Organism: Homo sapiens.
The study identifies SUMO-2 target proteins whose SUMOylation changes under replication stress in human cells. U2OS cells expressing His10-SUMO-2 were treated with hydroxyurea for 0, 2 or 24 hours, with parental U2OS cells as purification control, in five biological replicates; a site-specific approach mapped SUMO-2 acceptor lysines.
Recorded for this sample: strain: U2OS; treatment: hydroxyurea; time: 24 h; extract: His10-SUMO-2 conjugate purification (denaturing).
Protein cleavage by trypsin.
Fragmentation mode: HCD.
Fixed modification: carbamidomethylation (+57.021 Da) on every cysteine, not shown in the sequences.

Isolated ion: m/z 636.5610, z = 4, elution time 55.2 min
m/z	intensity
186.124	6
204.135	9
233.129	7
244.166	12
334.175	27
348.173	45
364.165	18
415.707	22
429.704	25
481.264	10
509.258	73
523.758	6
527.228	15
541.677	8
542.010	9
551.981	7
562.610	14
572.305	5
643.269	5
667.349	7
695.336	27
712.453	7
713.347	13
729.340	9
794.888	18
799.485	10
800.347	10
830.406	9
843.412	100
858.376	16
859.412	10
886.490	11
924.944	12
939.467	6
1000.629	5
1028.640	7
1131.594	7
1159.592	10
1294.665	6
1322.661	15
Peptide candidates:
- SARGHWYPYNERLICIYCGK: 90%
Modified residues: only the fixed ones
Calculated mass: 2542.1998 Da
Mass error: +5.9 ppm
Share of listed intensity explained: 62%
Bond coverage: 9 of 19
Protein: Zinc finger and BTB domain-containing protein 34 (ZBTB34, Q8NCN2)
Protein positions: 360-379
Organism: Homo sapiens
Measured neutral mass: 2542.215 Da
Residues whose order the peaks leave open: S1-H5, N10-I14, C15-I16, G19-K20
Peak identities:
ion	m/z
y2-H2O	186.124
y2	204.135
b6++	348.173
y3	364.165
b7++	429.704
a5	481.264
b5	509.258
y4	527.228
y13+++	562.610
b6	695.336
y11++	713.347
y12++	794.888
y6	800.347
y13++	843.412
y14++	924.944